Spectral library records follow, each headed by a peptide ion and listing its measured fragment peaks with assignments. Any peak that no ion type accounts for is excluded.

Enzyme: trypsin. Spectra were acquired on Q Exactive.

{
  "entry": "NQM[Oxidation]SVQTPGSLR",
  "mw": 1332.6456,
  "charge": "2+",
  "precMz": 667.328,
  "x": [175.119, 243.109, 529.309, 630.362, 758.413, 944.514, 1027.556],
  "I": [176, 291, 959, 542, 999, 319, 223],
  "assignment": ["y1", "b2", "y5", "y6", "y7", "y9", "y10-CH4SO"]
}
ID confidence: 0.99

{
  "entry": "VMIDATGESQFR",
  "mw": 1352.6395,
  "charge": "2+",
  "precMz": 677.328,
  "x": [104.053, 120.081, 175.119, 203.122, 229.118, 231.116, 300.155, 537.275, 723.335, 824.384, 1010.444, 1123.548],
  "I": [162, 188, 219, 999, 274, 945, 135, 283, 277, 635, 619, 625],
  "assignment": ["imm M", "imm F", "y1", "a2", "internal ID", "b2", "internal IDA", "y4", "y6", "y7", "y9", "y10"]
}
ID confidence: 0.99

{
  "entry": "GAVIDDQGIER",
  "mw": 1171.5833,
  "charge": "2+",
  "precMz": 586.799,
  "x": [171.113, 175.120, 185.165, 200.140, 201.123, 213.161, 228.135, 229.118, 244.093, 304.161, 416.142, 474.268, 602.329, 717.353, 832.380, 928.447, 945.465, 1044.525],
  "I": [21, 168, 205, 22, 45, 25, 463, 31, 35, 90, 27, 146, 273, 352, 999, 40, 601, 42],
  "assignment": ["internal AV", "y1", "internal VI-CO", "a3", "internal ID-CO", "internal VI", "b3", "internal ID", "internal DQ", "y2", "internal DDQG", "y4", "y5", "y6", "y7", "y8-NH3", "y8", "y9"]
}
ID confidence: 0.99